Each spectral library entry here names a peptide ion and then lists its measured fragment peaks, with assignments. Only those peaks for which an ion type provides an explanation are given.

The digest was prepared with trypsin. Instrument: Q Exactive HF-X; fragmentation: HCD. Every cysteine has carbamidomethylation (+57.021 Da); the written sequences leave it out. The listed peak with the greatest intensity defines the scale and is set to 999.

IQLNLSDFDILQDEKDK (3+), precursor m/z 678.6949
(1452.705,91) = y_12
(1365.670,44) = y_11
(1250.650,49) = y_10
(1103.574,67) = y_9
(1046.528,27) = b_9
(988.543,55) = y_8
(952.485,56) = y_16-NH3^2
(896.964,179) = y_15^2
(875.458,142) = y_7
(840.424,76) = y_14^2
(783.399,80) = y_13^2
(762.371,90) = y_6
(745.347,38) = y_6-NH3
(726.856,122) = y_12^2
(683.341,28) = y_11^2
(669.401,140) = b_6
(634.310,83) = y_5
(625.826,29) = y_10^2
(519.285,56) = y_4
(469.283,33) = b_4
(465.167,37) = int(SDFD)
(452.252,30) = b_4-NH3
(390.240,35) = y_3
(355.238,47) = b_3
(341.223,46) = int(LNL)
(262.144,47) = y_2
(242.153,999) = b_2
(228.138,228) = int(LN)
(225.127,289) = b_2-NH3
(214.158,94) = a_2
(201.126,40) = int(LS)
(200.142,92) = int(LN-CO)
(173.131,27) = int(LS-CO)
(147.115,53) = y_1
(129.104,71) = y_1-H2O
(120.083,120) = F immonium
(101.073,28) = Q immonium
Chance of being right: 99%

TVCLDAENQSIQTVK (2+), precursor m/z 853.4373
(1505.749,349) = y_13
(1345.713,432) = y_12
(1232.629,999) = y_11
(1215.597,87) = y_11-NH3
(1214.607,71) = y_11-H2O
(1117.598,545) = y_10
(1046.562,533) = y_9
(1031.458,58) = b_9
(1028.542,77) = y_9-H2O
(917.519,565) = y_8
(900.494,59) = y_8-NH3
(803.474,182) = y_7
(786.443,53) = y_7-NH3
(753.380,212) = y_13^2
(744.868,121) = y_13-NH3^2
(744.375,62) = y_13-H2O^2
(675.415,436) = y_6
(642.304,121) = b_6-H2O
(588.376,152) = y_5
(475.295,476) = y_4
(474.244,102) = b_4
(460.191,169) = int(CLDA)
(458.268,92) = y_4-NH3
(457.283,107) = y_4-H2O
(389.155,792) = int(CLD)
(361.159,936) = b_3
(347.234,401) = y_3
(343.147,70) = b_3-H2O
(333.163,60) = a_3
(274.126,421) = int(CL)
(260.109,64) = int(VC)
(246.184,158) = y_2
(246.131,749) = int(CL-CO)
(201.127,535) = b_2
(183.115,83) = b_2-H2O
(173.131,959) = a_2
(147.115,412) = y_1
(133.045,847) = C(cam) immonium
(130.088,141) = y_1-NH3
(129.104,123) = y_1-H2O
Chance of being right: 99%

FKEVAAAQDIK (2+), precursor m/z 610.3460
(1073.588,16) = b_10
(960.491,66) = b_9
(944.518,512) = y_9
(926.506,63) = y_9-H2O
(815.475,251) = y_8
(716.405,281) = y_7
(645.367,138) = y_6
(601.835,17) = p-NH3^2
(574.330,83) = y_5
(536.812,105) = y_10^2
(504.289,69) = b_4
(503.291,45) = y_4
(476.291,17) = a_4
(405.220,184) = b_3
(387.209,45) = b_3-H2O
(386.173,28) = int(AAQD)
(375.229,43) = y_3
(371.198,24) = int(EVAA)
(357.220,23) = y_3-H2O
(315.135,27) = int(AQD)
(300.160,18) = int(EVA)
(276.175,285) = b_2
(260.201,165) = y_2
(259.148,41) = b_2-NH3
(258.150,19) = int(KE)
(242.190,20) = y_2-H2O
(240.138,32) = int(KE-H2O)
(229.123,22) = int(EV)
(201.125,27) = int(EV-CO)
(147.115,118) = y_1
(130.089,58) = y_1-NH3
(129.104,999) = y_1-H2O
(120.083,96) = F immonium
(102.057,17) = E immonium
Chance of being right: 99%

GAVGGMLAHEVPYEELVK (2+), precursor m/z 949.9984
(1540.743,213) = b_15
(1313.693,399) = y_11
(1242.653,509) = y_10
(1105.589,300) = y_9
(1022.523,999) = b_11
(923.458,395) = b_10
(885.969,170) = y_16^2
(877.481,755) = y_7
(836.434,318) = y_15^2
(827.411,150) = b_16^2
(794.410,228) = b_9
(770.865,299) = b_15^2
(706.349,152) = b_14^2
(657.350,192) = b_8
(560.289,356) = b_12^2
(519.216,464) = int(PYEE)
(488.314,240) = y_4
(473.224,183) = b_6
(390.171,225) = int(PYE)
(359.271,222) = y_3
(246.185,466) = y_2
(147.115,557) = y_1
(136.078,507) = Y immonium
(130.088,218) = y_1-NH3
(129.104,332) = y_1-H2O
(110.073,244) = H immonium
Chance of being right: 99%

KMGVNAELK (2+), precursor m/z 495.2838
(861.462,463) = y_8
(843.456,66) = b_8
(730.423,401) = y_7
(713.342,41) = b_7-NH3
(574.333,60) = y_5
(486.773,130) = p-NH3^2
(460.283,41) = y_4
(260.201,259) = y_2
(147.115,317) = y_1
(130.089,189) = y_1-NH3
(129.104,999) = y_1-H2O
(102.057,52) = E immonium
(101.109,54) = a_1
Chance of being right: 99%